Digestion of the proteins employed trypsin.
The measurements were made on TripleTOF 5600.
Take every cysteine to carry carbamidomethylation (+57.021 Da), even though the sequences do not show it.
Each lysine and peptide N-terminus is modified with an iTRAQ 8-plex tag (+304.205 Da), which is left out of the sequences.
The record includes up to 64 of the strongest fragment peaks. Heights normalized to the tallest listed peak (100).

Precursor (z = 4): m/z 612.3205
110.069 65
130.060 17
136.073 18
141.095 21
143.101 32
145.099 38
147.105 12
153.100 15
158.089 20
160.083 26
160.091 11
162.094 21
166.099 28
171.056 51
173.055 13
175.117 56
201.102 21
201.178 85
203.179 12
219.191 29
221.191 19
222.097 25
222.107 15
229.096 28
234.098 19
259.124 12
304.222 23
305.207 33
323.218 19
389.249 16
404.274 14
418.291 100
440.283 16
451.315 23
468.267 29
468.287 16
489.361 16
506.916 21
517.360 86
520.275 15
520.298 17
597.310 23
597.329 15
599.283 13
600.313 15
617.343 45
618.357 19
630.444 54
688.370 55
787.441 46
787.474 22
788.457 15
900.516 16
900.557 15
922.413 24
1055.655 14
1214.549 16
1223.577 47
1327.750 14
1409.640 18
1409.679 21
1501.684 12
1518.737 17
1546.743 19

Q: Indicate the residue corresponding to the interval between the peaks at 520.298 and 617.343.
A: Peak-to-peak difference 97.045; matches proline (P), residue mass 97.053.

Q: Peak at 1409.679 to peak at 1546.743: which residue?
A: The observed gap, 137.064, agrees with the residue mass of histidine (H), 137.059.

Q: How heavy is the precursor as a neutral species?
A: In daltons, 2445.253, from (m/z − 1.00728) × 4.

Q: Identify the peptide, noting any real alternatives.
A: YEPERDEWHLVAPMLTR [highly likely, 90%]

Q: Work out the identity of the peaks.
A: y1 175.117, y3 389.249, y4 520.298, y5 617.343, y6 688.370, y7 787.441, y8 900.516, b1 468.267, b2 597.310, b7 1223.577, b8 1409.679, b9 1546.743, y1-NH3 158.089, y5-NH3 600.313, a1 440.283, imm. H 110.069, imm. Y 136.073

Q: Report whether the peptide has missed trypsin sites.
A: After R5; 1 in total.